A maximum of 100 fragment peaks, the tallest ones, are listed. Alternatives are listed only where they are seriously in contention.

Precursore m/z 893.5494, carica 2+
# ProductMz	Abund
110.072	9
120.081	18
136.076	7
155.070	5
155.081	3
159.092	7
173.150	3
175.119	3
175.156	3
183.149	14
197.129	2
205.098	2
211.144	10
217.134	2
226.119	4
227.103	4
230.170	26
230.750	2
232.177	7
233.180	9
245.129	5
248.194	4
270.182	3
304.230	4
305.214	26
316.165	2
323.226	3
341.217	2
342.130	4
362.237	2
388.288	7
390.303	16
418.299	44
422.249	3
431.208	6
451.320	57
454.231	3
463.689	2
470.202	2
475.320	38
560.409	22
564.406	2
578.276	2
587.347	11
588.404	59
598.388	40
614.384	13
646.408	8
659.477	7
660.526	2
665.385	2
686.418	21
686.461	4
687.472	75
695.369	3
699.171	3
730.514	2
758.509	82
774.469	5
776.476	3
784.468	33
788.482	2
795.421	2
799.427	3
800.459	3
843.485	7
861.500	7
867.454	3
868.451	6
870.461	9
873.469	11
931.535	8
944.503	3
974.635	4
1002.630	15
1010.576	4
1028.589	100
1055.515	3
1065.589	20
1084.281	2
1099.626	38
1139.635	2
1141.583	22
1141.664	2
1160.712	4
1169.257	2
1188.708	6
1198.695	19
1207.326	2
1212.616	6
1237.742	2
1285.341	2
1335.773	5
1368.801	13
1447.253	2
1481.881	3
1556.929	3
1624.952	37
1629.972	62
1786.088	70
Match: [TMTpro]-LGIVAPFWFK[TMTpro] [99%]
PTMs: a TMTpro tag on the N-terminus and a TMTpro tag on K10 | Monoisotopic mass: 1785.0838 Da | Precursor mass error: +0.2 ppm | Share of listed intensity explained: 65% | Cleavages seen: 9 of 9 | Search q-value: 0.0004 | Taxon: Python bivittatus | Neutral mass: 1785.084 Da | Order taken from the database: none
Labelled peaks: y5 = 1028.59, b5 = 758.51, b4 = 687.47, p = 1786.09, b3 = 588.40, y1 = 451.32, b1 = 418.30, y2 = 598.39, b2 = 475.32, y6 = 1099.63, y3 = 784.47, intact tag = 305.21, a3 = 560.41, y7 = 1198.70, imm. F = 120.08, a1 = 390.30, b7 = 1002.63, y9 = 1368.80, y4 = 931.54, a4 = 659.48, imm. W = 159.09, internal-PFW = 431.21, b8 = 1188.71, internal-PF = 245.13, b9 = 1335.77, a8 = 1160.71, a7 = 974.64, internal-GIV = 270.18, a5 = 730.51, internal-APF = 316.17, internal-PF-CO = 217.13, internal-PFWF = 578.28, internal-GIVA = 341.22

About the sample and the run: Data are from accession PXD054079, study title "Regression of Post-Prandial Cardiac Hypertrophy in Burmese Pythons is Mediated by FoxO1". Origin (species): Python bivittatus. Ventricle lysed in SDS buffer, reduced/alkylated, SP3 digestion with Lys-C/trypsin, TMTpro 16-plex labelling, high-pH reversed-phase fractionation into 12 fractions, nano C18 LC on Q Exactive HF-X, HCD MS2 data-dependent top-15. Conditions of this sample: material: heart ventricle tissue; mixed: pooled feeding timepoints (TMT multiplex). Protease for the digest: trypsin. Source instrument: Q Exactive HF-X. Peaks come from MaxQuant's processed lists, in which most multiply charged fragments are given as 1+.